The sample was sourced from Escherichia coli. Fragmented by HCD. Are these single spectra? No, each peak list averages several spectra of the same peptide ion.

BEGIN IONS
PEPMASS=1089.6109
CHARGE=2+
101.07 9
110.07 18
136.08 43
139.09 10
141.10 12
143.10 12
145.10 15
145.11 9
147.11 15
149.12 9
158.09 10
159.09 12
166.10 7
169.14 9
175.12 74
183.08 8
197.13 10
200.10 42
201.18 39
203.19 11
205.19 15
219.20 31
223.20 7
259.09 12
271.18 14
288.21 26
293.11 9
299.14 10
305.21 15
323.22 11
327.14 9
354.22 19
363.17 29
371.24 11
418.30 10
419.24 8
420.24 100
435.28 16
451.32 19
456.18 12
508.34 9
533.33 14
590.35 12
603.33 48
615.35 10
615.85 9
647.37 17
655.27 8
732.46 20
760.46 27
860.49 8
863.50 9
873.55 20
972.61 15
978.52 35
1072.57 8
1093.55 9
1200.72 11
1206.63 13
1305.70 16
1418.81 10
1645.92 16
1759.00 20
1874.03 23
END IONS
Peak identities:
- y1, 175.12
- y3, 371.24
- y5, 603.33
- y8, 978.52
- y9, 1093.55
- y10, 1206.63
- y11, 1305.70
- y15, 1645.92
- y16, 1759.00
- b1, 420.24
- b2, 533.33
- b3, 590.35
- b4, 647.37
- b5, 760.46
- b6, 873.55
- b7, 972.61
- b9, 1200.72
- y1-NH3, 158.09
- y3-NH3, 354.22
- a5, 732.46
- internal PV-CO, 169.14
- internal PV, 197.13
- tag ion, 305.21
Suggested sequence: [iTRAQ8plex]-DLGGLIVIDFIDMTPVR
Confidence: 0.99
Alternative assignments: none found
Modified residues: an iTRAQ 8-plex tag on the N-terminus
Cleavages seen: 12 of 16
Stretches of unproven order: F10-D12, M13-T14, P15-V16